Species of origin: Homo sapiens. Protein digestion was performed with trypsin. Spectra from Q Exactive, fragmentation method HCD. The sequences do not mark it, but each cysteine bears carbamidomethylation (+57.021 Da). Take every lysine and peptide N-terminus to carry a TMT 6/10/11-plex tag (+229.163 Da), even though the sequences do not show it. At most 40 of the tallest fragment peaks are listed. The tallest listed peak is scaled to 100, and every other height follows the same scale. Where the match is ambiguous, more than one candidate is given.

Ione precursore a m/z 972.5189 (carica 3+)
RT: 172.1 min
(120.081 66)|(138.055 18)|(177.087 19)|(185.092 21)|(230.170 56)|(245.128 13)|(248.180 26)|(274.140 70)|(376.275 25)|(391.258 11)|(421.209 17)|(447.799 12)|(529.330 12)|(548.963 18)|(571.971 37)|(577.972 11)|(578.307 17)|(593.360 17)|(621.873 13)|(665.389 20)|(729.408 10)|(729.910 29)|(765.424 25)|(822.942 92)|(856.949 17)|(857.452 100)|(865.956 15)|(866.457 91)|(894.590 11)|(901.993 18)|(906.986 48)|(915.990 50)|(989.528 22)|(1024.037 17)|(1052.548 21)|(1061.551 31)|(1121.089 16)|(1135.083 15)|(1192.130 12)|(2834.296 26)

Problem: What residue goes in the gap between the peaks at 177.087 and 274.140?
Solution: The observed gap, 97.053, agrees with the residue mass of proline (P), 97.053.

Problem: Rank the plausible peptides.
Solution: KGHIYQGSEADSVFSGFLIFPSA (firm)

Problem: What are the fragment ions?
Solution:
120.081: imm F
177.087: y(2)
185.092: PS internal
230.170: tag ion
245.128: FP internal
274.140: y(3)
391.258: b(3)²⁺
421.209: y(4)
447.799: b(4)²⁺
529.330: b(5)²⁺
593.360: b(6)²⁺
621.873: b(7)²⁺
665.389: b(8)²⁺
729.910: b(9)²⁺
765.424: b(10)²⁺
822.942: b(11)²⁺
857.452: b(12)-H2O²⁺
866.457: b(12)²⁺
894.590: b(4)
906.986: b(13)-H2O²⁺
915.990: b(13)²⁺
989.528: b(14)²⁺
1024.037: b(15)-H2O²⁺
1052.548: b(16)-H2O²⁺
1061.551: b(16)²⁺
1135.083: b(17)²⁺

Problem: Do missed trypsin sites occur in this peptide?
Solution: Missed sites: 1, after K1.